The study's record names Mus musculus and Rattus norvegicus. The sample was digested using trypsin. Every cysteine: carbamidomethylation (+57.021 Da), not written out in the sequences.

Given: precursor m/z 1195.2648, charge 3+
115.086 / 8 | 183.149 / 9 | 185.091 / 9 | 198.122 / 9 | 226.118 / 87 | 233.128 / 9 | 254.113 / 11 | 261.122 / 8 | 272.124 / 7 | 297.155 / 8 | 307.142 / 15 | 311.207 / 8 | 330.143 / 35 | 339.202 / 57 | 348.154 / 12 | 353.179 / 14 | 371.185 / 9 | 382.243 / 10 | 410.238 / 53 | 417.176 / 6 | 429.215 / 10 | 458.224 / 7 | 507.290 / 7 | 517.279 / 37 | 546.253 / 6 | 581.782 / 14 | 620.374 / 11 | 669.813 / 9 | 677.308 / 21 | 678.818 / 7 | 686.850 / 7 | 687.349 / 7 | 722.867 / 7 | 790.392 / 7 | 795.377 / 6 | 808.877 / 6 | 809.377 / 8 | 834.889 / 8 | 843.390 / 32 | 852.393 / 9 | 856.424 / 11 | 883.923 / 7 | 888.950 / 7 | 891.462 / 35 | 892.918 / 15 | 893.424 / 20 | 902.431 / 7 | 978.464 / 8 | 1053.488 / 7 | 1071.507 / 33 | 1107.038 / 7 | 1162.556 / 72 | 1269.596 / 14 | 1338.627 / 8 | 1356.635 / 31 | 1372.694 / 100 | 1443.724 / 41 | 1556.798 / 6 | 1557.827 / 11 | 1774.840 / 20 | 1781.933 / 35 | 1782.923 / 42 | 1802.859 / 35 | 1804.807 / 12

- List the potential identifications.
  SPSVSPDRGSTPTSPYSVPQIAPLPSSTLCPICK
Estimated probability: 99%

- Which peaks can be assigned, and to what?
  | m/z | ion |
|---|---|
| 185.091 | b2+ |
| 198.122 | internal PQ-CO |
| 226.118 | internal PQ |
| 233.128 | internal PY-CO |
| 254.113 | b3-H2O+ |
| 261.122 | internal PY |
| 272.124 | b3+ |
| 307.142 | y2+ |
| 330.143 | internal SPY-H2O |
| 339.202 | internal PQI |
| 348.154 | internal SPY |
| 353.179 | b4-H2O+ |
| 371.185 | b4+ |
| 410.238 | internal PQIA |
| 458.224 | b5+ |
| 507.290 | internal PQIAP |
| 517.279 | y4+ |
| 546.253 | internal PTSPY |
| 581.782 | y10++ |
| 620.374 | internal PQIAPL |
| 669.813 | b14-H2O++ |
| 677.308 | y5+ |
| 678.818 | b14++ |
| 686.850 | y12++ |
| 687.349 | y12++ iso1 |
| 790.392 | y6+ |
| 808.877 | b16++ |
| 809.377 | b8-NH3+ |
| 843.390 | b17-H2O++ |
| 852.393 | b17++ |
| 892.918 | b18-H2O++ |
| 893.424 | b18-NH3++ |
| 978.464 | y8+ |
| 1053.488 | b11-H2O+ |
| 1071.507 | b11+ |
| 1162.556 | y10+ |
| 1269.596 | b13+ |
| 1338.627 | b14-H2O+ |
| 1356.635 | b14+ |
| 1372.694 | y12+ |
| 1443.724 | y13+ |
| 1556.798 | y14+ |
| 1557.827 | y14+ iso1 |
| 1774.840 | a18+ |
| 1781.933 | y16+ |
| 1782.923 | y16+ iso1 |
| 1802.859 | b18+ |

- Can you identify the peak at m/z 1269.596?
  The ion b13+ gives the peak at m/z 1269.596; it corresponds to the first 13 residues (SPSVSPDRGSTPT), charge 1+.

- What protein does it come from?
  Protein bassoon (Bsn, O88737, Mus musculus), residues 138 to 171; it is shared, with other genes numbering 1.

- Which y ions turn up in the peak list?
  y2, y4, y5, y6, y8, y10, y12, y13, y14 and y16.

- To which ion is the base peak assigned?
  The m/z 1372.694 peak is y12+, meaning the last 12 residues (PLPSSTLCPICK), charge 1+.